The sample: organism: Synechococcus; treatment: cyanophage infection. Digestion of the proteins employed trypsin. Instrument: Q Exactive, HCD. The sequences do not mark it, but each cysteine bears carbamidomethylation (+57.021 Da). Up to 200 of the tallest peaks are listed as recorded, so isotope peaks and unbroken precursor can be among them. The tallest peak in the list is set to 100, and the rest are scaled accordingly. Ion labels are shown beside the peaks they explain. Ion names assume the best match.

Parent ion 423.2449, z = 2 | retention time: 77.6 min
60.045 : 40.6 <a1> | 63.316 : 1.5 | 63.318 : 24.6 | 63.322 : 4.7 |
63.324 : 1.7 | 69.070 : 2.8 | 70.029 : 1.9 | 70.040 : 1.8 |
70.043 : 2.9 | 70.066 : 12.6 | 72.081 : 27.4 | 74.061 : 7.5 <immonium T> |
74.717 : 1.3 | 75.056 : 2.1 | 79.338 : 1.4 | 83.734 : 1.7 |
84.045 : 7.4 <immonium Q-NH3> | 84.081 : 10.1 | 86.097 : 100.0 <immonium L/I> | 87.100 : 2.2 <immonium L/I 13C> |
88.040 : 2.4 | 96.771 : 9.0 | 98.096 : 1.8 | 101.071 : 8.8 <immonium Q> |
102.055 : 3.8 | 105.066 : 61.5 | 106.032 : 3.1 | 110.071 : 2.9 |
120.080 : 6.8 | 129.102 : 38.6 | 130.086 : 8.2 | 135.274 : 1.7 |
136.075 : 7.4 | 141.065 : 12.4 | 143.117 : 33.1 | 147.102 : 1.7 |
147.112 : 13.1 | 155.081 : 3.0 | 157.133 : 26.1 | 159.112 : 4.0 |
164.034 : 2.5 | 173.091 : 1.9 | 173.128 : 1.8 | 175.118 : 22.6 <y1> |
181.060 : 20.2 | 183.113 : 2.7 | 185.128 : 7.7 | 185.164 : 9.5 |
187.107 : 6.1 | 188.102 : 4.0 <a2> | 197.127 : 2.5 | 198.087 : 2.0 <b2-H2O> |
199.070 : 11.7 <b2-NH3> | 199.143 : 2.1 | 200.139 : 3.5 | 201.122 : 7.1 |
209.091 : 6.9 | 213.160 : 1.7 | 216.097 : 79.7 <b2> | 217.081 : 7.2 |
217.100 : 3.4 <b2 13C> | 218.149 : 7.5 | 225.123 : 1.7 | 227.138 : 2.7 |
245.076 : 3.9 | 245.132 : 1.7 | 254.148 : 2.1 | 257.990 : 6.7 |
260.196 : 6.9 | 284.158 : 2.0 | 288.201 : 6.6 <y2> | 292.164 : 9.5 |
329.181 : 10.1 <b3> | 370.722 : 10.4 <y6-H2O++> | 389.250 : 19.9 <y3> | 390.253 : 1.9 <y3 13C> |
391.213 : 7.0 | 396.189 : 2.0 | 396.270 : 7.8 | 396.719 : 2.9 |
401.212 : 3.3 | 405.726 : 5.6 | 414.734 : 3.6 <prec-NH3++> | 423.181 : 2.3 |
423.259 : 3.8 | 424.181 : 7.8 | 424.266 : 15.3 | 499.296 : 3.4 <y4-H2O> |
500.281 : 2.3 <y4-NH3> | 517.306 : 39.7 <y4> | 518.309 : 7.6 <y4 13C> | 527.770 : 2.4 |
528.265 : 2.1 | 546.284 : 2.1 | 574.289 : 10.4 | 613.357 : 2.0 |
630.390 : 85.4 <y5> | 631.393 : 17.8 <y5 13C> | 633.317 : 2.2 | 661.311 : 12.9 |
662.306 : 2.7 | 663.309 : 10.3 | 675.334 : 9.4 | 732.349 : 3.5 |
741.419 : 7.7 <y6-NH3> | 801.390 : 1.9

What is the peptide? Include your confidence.
1) SQLQTLR 98%

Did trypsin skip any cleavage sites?
No missed sites.

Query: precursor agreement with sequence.
With a calculated m/z of 423.2456, the error comes to -1.7 ppm.

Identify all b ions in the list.
b2 and b3.

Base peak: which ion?
m/z 86.097 is due to immonium L/I, that is, the immonium ion of leucine or isoleucine.